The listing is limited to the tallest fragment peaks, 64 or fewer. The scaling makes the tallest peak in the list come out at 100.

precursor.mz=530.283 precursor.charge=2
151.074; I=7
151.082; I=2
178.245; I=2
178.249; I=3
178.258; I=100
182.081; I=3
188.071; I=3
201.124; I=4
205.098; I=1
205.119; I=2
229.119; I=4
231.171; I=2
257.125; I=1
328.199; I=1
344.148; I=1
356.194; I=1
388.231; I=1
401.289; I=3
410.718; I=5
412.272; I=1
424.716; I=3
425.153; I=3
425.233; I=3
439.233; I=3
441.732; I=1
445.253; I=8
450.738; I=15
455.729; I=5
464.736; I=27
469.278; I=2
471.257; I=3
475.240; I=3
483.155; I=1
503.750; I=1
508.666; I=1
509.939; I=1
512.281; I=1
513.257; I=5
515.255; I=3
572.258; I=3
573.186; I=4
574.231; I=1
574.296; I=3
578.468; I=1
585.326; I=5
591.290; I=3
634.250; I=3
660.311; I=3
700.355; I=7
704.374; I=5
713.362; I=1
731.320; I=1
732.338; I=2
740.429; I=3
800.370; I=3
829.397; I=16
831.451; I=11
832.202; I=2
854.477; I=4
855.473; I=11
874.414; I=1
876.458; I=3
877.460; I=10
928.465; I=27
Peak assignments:
- 231.17: y2+ +VL
- 475.24: y4+ +DE
- 831.45: y7+ +KDL
- 229.12: b2+ +VE
- 585.33: b5+ +KDL
- 700.36: b6+ +D
- 829.40: b7+ +E
- 928.47: b8+ +V
- 464.74: b8++
- 455.73: b8-H2O++
- 201.12: a2+
- 344.15: int. DLD
Peptide matches: {"VEKDLDEVL": 0.98}
Mods: none
Monoisotopic mass: 1058.5496 Da
Share of listed intensity explained: 30%
Cleavages seen: 5 of 8
Protein: Ribosome maturation protein SBDS (SBDS, Q9Y3A5)
Taxon: Homo sapiens
Precursor neutral mass: 1058.551 Da
Order not shown by the fragments: V1-E2, K3-L5

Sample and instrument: Sampled organism(s): Homo sapiens. Sample details: material: brain tumor tissue; clinical group: medulloblastoma; extract: HLA class I immunoprecipitation (W6/32). Undigested sample; no protease applied. Instrument = Orbitrap Fusion Lumos; fragmentation = CID.